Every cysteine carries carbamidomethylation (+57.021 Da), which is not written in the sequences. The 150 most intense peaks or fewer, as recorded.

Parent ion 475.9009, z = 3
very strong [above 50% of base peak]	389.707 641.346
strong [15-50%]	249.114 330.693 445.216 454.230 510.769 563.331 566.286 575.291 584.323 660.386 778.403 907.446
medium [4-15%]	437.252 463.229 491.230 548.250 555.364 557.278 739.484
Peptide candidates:
1. EFELEHGFVYR: high
Precursor mass error: +5.9 ppm | Matched intensity: 72% | Cleavages seen: 7 of 10 | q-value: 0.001 | Order not shown by the fragments: E1-F2, V9-R11
Assignments:
641.346	y5
389.707	y6^2
566.286	y9-18^2
778.403	y6
445.216	y7-18^2
510.769	y8^2
575.291	y9^2
907.446	y7
584.323	y4
454.230	y7^2
437.252	y3

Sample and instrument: Material from Arabidopsis thaliana was analysed. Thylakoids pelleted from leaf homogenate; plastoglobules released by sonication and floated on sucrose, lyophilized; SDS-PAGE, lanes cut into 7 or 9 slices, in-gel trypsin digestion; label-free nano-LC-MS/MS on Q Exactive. The sample: strain: Col-0; time: 2.5 weeks growth; medium: soil, 16 hour photoperiod. The peptides come from proteins digested with trypsin. Acquisition was done on Q Exactive.